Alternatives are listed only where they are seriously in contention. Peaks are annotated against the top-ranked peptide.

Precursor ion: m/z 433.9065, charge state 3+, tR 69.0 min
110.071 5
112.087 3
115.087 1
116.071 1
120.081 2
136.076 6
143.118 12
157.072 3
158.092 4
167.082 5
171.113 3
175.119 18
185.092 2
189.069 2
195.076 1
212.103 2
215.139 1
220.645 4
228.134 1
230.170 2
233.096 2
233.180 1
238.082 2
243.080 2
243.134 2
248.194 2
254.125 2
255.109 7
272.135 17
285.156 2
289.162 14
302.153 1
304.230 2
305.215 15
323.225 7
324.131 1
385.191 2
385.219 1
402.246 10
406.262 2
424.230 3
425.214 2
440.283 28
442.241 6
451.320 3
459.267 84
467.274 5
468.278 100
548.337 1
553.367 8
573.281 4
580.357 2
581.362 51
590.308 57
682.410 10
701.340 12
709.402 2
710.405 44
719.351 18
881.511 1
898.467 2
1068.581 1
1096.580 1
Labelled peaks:
175.119,y1 +R
289.162,y2 +N
402.246,y3 +I
459.267,y4 +G
590.308,y5 +M
719.351,y6 +E
468.278,b1 +(tmtpro)-Y
581.362,b2 +L
710.405,b3 +E
898.467,b5 +MG
158.092,y1-NH3
272.135,y2-NH3
385.219,y3-NH3
442.241,y4-NH3
573.281,y5-NH3
701.340,y6-H2O
440.283,a1
553.367,a2
682.410,a3
143.118,internal GI-CO
171.113,internal GI
189.069,internal MG
215.139,internal LE-CO
228.134,internal IN
243.134,internal LE
285.156,internal GIN
302.153,internal MGI
112.087,immonium R-NH3
136.076,immonium Y
305.215,whole tag
First choice: (tmtpro)-YLEMGINR
Assignment confidence: very high
Not ruled out: none in contention
PTMs: a TMTpro tag on the N-terminus
Molecular formula: C51[13C]7H95N13[15N]2O16S
Calculated mass: 1298.6977 Da
Bonds covered: 7 of 7
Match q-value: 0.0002
Taxon: Rattus norvegicus
Neutral mass: 1298.698 Da
Residues the ladder does not order: none

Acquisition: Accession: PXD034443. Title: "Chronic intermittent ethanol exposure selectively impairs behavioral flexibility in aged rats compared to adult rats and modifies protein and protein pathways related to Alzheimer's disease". The biological source of the sample is Rattus norvegicus. Proteolytic enzyme: trypsin. Tandem mass spectra were obtained on Q Exactive HF.